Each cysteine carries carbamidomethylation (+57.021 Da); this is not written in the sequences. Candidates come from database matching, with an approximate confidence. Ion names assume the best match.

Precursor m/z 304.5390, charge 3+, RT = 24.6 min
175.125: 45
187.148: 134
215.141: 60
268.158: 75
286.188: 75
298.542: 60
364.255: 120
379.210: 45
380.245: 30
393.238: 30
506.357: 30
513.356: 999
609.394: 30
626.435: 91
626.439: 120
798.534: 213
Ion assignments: 215.141 is TL internal, 286.188 is y2-17, 513.356 is y4, 609.394 is b6, 626.435 is y5, 798.534 is y7
Peptide call: LATLPLKR
Certainty: 0.99
PTMs: none
Bond coverage: 4 of 7
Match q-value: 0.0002
Protein match: Sodium-dependent glucose transporter 1A (Mfsd4b1, Q8VCV9)
Location: 406-413
Stretches of unproven order: A2-T3, P5-L6, K7-R8

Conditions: Sample origin: Mus musculus. Sample conditions: material: kidney. The proteins underwent trypsin digestion. Acquisition was done on TripleTOF 5600.